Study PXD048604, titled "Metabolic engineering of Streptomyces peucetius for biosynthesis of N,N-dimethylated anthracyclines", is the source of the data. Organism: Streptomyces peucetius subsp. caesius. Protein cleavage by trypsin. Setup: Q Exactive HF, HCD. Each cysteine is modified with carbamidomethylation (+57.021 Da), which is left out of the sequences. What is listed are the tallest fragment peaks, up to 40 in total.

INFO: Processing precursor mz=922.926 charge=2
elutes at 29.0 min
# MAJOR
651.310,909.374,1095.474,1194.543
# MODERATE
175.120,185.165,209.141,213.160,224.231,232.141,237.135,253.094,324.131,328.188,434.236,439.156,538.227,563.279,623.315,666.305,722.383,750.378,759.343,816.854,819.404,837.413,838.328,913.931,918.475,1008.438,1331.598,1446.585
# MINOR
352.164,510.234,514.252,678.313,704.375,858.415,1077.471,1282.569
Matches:
- LVDADHVSVACDETTGR (confidence 0.99)
Molecular formula: C74H121N23O30S; Theoretical neutral mass: 1843.8370 Da; Explained intensity: 94%; Bonds covered: 13 of 16; Neutral mass: 1843.837 Da; Stretches of unproven order: L1-V2, A4-D5
Peak annotations: 175.120 -> y1 | 185.165 -> a2 | 209.141 -> int. HV-CO | 213.160 -> b2 | 232.141 -> y2 | 237.135 -> int. HV | 253.094 -> int. DH | 324.131 -> int. ADH | 328.188 -> b3 | 352.164 -> int. DHV | 434.236 -> y4 | 439.156 -> int. DADH | 514.252 -> b5 | 563.279 -> y5 | 623.315 -> a6 | 651.310 -> b6 | 666.305 -> y12^2+ | 678.313 -> y6 | 722.383 -> a7 | 750.378 -> b7 | 759.343 -> y14^2+ | 816.854 -> y15^2+ | 819.404 -> b8-H2O | 837.413 -> b8 | 838.328 -> y7 | 909.374 -> y8 | 913.931 -> parent-H2O^2+ | 918.475 -> b9-H2O | 1008.438 -> y9 | 1077.471 -> y10-H2O | 1095.474 -> y10 | 1194.543 -> y11 | 1282.569 -> b12 | 1331.598 -> y12